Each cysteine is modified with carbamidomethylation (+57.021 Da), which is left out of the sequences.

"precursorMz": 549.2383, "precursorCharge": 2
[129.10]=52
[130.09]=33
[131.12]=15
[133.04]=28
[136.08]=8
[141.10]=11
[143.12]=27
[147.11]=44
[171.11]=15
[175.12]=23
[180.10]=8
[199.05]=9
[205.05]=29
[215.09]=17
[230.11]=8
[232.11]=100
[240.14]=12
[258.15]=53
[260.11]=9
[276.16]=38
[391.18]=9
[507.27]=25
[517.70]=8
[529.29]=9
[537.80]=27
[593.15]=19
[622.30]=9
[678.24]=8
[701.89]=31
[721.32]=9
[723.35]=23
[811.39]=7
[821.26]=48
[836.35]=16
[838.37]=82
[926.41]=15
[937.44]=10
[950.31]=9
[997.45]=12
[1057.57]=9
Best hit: CVDTDQGFR [very high, 99%]
Chemical formula: C44H68N14O17S; Calculated monoisotopic mass: 1096.4608 Da; Precursor error: +1.2 ppm; Protein match: TSP C-terminal domain-containing protein (A0A8R2R0G2); Location: 346-354; Protein's organism: Bombyx mori
Assigned peaks:
| m/z | ion |
|---|---|
| 133.04 | a1 |
| 175.12 | y1 |
| 232.11 | a2 |
| 260.11 | b2 |
| 507.27 | y4 |
| 622.30 | y5 |
| 723.35 | y6 |
| 838.37 | y7 |
| 937.44 | y8 |

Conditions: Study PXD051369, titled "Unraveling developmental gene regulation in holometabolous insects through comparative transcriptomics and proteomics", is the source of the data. The sample was obtained from Bombyx mori. Sample details: material: whole animal; time: pupa, day 3 post-pupation; stage: pupa. The proteins underwent trypsin digestion. How were the spectra acquired? On Orbitrap Exploris 480, using HCD.